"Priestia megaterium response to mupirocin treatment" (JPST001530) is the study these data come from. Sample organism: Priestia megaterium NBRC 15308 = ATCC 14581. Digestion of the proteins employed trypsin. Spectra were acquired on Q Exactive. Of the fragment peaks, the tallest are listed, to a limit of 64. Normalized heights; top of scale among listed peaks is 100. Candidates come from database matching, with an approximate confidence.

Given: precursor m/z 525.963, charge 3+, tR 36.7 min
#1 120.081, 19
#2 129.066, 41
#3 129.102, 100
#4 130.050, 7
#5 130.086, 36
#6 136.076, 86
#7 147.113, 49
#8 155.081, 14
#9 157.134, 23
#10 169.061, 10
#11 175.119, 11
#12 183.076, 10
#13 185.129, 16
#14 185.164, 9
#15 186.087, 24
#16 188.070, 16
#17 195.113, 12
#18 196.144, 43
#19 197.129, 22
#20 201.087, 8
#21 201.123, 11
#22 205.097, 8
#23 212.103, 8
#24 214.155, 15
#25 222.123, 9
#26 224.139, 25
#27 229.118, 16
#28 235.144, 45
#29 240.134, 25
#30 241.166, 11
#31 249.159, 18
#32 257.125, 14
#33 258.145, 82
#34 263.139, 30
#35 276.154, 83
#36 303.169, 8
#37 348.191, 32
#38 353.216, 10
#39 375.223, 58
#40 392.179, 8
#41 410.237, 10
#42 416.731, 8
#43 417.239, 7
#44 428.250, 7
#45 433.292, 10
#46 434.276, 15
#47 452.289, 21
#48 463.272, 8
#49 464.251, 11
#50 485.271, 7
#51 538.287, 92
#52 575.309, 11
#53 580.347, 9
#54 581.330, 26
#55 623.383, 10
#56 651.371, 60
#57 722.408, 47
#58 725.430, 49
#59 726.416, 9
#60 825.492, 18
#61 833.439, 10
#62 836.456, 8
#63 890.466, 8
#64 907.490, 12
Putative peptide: QIKVEAGQAIYVEK 0.99
Elemental formula: C71H118N18O22
Taxon: Priestia megaterium
Order taken from the database: Q1-A6
Peaks accounted for: 147.113 = y1 +K | 276.154 = y2 +E | 375.223 = y3 +V | 538.287 = y4 +Y | 651.371 = y5 +I | 722.408 = y6 +A | 907.490 = y8 +GQ | 726.416 = b7 | 129.102 = y1-H2O | 130.086 = y1-NH3 | 258.145 = y2-H2O | 833.439 = y7-NH3 | 416.731 = y7-H2O²⁺ | 890.466 = y8-NH3 | 224.139 = b2-H2O | 353.216 = b3-NH3 | 452.289 = b4-NH3 | 580.347 = b5-H2O | 581.330 = b5-NH3 | 836.456 = b8-H2O | 214.155 = a2 | 129.066 = int AG | 157.134 = int AI-CO | 183.076 = int EA-H2O | 185.129 = int AI | 186.087 = int GQ | 201.087 = int EA | 201.123 = int VE-CO | 229.118 = int VE | 235.144 = int YV-CO | 257.125 = int AGQ | 263.139 = int YV | 348.191 = int AIY | 392.179 = int YVE | 428.250 = int KVEA | 136.076 = immonium Y